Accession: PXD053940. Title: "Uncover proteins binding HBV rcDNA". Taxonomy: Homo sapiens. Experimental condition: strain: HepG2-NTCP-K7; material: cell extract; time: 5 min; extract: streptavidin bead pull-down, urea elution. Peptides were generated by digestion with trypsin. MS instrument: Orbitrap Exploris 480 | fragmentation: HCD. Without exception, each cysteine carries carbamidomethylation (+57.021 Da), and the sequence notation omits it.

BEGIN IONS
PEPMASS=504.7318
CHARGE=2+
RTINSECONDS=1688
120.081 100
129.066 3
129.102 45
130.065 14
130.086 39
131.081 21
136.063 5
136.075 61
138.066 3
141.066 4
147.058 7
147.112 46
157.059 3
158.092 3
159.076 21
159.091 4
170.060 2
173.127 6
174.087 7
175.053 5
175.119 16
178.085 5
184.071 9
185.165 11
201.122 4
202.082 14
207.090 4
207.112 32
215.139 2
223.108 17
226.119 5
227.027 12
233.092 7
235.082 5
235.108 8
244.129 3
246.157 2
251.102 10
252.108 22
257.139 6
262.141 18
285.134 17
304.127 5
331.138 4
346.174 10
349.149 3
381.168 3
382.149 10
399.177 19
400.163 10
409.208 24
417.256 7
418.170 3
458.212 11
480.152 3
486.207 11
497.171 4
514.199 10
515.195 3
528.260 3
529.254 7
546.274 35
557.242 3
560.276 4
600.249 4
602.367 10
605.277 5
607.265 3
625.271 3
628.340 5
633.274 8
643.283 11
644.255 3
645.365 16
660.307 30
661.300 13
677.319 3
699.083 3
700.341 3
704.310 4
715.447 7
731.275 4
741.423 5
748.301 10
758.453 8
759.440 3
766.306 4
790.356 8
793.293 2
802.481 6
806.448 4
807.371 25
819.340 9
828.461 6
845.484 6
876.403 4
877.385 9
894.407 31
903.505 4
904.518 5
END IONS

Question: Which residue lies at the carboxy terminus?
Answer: Residue: lysine (K).

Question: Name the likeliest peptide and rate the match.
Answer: (carb)-ASFNHFDK (0.90)

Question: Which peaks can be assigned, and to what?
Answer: 120.081 (immonium F), 129.102 (y1-H2O), 130.086 (y1-NH3), 147.112 (y1), 174.087 (a2), 184.071 (b2-H2O), 202.082 (b2), 244.129 (y2-H2O), 262.141 (y2), 331.138 (b3-H2O), 349.149 (b3), 399.177 (int. FNH), 400.163 (int. HFD), 409.208 (y3), 486.207 (int. SFNH), 514.199 (int. NHFD), 528.260 (y4-H2O), 600.249 (b5), 643.283 (y5-NH3), 660.307 (y5), 790.356 (y6-NH3), 807.371 (y6), 876.403 (y7-H2O), 877.385 (y7-NH3), 894.407 (y7)

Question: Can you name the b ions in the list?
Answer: b2, b3 and b5.

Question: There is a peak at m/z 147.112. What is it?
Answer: m/z 147.112: y1, the last residue (K), charge 1+.

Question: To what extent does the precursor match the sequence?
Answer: m/z (calc) = 504.7303; error = +2.9 ppm.

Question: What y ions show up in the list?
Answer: y1, y2, y3, y5, y6 and y7.